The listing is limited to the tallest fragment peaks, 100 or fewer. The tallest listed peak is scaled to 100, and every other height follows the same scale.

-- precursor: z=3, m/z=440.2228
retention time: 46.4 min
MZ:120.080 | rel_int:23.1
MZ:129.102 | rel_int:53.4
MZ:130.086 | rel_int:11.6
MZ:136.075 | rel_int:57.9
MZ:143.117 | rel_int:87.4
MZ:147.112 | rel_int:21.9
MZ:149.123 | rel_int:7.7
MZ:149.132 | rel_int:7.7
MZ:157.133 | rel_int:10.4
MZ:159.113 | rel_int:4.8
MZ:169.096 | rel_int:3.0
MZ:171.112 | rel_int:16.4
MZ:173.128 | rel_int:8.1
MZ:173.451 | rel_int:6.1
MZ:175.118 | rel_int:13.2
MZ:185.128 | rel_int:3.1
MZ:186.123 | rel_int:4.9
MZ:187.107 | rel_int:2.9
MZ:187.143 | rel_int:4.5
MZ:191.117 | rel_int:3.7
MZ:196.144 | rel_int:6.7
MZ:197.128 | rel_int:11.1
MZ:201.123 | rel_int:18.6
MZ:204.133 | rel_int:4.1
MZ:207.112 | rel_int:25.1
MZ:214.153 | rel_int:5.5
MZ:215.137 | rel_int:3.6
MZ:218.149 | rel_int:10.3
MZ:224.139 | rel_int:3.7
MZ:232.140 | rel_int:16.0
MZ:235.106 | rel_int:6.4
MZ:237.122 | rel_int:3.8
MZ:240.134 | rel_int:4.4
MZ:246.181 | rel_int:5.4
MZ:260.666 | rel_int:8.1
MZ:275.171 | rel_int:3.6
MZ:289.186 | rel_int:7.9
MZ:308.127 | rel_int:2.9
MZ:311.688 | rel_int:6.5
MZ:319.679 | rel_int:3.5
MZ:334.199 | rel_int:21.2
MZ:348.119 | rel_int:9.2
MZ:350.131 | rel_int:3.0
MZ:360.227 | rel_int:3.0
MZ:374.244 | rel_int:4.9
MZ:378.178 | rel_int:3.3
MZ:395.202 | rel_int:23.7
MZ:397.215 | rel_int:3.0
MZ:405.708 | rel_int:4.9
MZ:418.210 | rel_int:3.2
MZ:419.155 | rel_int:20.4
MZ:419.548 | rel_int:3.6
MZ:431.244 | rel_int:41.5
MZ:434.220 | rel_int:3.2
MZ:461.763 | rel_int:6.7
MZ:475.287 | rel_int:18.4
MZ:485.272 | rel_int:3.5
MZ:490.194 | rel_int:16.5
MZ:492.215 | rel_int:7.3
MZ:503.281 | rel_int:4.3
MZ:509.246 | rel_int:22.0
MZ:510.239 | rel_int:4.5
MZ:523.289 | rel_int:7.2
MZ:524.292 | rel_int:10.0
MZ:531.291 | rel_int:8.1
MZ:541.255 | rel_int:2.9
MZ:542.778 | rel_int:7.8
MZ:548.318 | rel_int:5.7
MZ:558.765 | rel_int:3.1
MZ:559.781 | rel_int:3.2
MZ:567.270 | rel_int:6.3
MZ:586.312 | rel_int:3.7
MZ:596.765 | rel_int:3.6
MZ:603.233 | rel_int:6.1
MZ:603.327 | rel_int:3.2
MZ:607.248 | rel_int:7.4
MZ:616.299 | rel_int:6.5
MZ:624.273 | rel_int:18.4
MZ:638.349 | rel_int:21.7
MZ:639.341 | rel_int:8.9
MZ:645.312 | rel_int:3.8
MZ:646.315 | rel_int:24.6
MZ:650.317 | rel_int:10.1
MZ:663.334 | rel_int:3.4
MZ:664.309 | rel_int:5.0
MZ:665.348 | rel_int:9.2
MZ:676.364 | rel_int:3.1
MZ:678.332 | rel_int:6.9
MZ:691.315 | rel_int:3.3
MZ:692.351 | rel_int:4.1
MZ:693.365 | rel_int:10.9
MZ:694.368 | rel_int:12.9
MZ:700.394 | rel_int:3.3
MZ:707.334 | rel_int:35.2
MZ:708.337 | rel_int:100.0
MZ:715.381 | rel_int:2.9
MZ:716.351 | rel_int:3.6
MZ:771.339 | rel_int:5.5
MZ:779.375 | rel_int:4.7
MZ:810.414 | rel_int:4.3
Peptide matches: {"GKKYAFDNYGR": "confident, 99%"}
PTMs: none
Mass error: -0.0 ppm
Intensity explained: 21%
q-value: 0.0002
Measured neutral mass: 1317.647 Da
Residues whose order the peaks leave open: G1-K2, K3-A5
Peak identities: 120.08 is imm. F | 136.08 is imm. Y | 169.10 is b2-NH3 | 175.12 is y1 | 186.12 is b2 | 232.14 is y2 | 378.18 is y3-NH3 | 395.20 is y3 | 405.71 is b7^2 | 434.22 is parent-H2O^3 | 492.22 is y4-NH3 | 509.25 is y4 | 531.29 is b5-NH3 | 548.32 is b5 | 567.27 is y9^2 | 607.25 is y5-NH3 | 624.27 is y5 | 771.34 is y6 | 810.41 is b7

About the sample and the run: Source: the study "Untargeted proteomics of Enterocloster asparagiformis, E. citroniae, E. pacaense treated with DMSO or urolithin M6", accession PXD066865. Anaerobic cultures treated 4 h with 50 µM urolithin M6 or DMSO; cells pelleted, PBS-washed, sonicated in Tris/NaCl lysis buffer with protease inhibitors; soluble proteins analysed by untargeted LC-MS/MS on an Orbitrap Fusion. The sample: material: cell lysate; treatment: vehicle (DMSO); time: 4 h. The digestion used trypsin. Instrument of acquisition: Orbitrap Fusion.